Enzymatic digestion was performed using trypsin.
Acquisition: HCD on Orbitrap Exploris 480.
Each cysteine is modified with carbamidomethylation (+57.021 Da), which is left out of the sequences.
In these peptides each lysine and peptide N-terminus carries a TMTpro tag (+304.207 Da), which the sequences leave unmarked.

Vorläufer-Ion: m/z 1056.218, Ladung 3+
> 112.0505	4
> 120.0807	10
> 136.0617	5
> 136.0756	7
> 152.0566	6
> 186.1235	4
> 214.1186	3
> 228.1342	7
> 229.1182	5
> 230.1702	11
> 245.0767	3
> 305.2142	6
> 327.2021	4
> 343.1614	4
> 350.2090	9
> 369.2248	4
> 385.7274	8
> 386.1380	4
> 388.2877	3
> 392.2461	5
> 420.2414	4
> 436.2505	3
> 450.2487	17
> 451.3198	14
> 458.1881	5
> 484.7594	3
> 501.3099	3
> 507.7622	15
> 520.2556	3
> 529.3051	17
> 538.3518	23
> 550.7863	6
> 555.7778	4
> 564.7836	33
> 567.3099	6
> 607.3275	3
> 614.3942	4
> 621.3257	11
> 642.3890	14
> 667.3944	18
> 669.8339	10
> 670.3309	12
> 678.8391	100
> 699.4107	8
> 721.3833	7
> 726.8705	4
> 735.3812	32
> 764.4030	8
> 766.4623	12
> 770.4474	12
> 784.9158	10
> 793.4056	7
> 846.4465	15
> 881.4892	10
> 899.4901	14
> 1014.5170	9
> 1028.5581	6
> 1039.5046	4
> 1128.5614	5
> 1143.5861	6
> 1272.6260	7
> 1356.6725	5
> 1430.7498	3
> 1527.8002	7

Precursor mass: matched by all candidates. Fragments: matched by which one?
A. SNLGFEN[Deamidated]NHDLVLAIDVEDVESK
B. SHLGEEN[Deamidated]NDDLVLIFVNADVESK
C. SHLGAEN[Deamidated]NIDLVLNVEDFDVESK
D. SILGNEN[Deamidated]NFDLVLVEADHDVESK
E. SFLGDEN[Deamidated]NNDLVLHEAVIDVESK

Select C (SHLGAEN[Deamidated]NIDLVLNVEDFDVESK). Totals of matched b and y ions: 7 for A, 11 for B, 26 for C, 7 for D and 7 for E.

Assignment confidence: confident
Marked peaks: immonium F = 120.0807, internal NV-CO = 186.1235, internal NV = 214.1186, internal NI = 228.1342, internal ID = 229.1182, internal EN[Deamidated] = 245.0767, cleaved tag = 305.2142, internal VLN = 327.2021, internal N[Deamidated]NI = 343.1614, b4++ = 350.2090, b5++ = 385.7274, b1 = 392.2461, b6++ = 450.2487, y1 = 451.3198, internal N[Deamidated]NID = 458.1881, a2 = 501.3099, b7++ = 507.7622, b2 = 529.3051, y2 = 538.3518, b8-H2O++ = 555.7778, b8++ = 564.7836, a3 = 614.3942, b9++ = 621.3257, b3 = 642.3890, y3 = 667.3944, b10-H2O++ = 669.8339, b10-NH3++ = 670.3309, b10++ = 678.8391, b4 = 699.4107, b11-NH3++ = 726.8705, b11++ = 735.3812, y4 = 766.4623, b5 = 770.4474, b12++ = 784.9158, y5 = 881.4892, b6 = 899.4901, b7 = 1014.5170, y6 = 1028.5581, b8 = 1128.5614, y7 = 1143.5861, y8 = 1272.6260, b10 = 1356.6725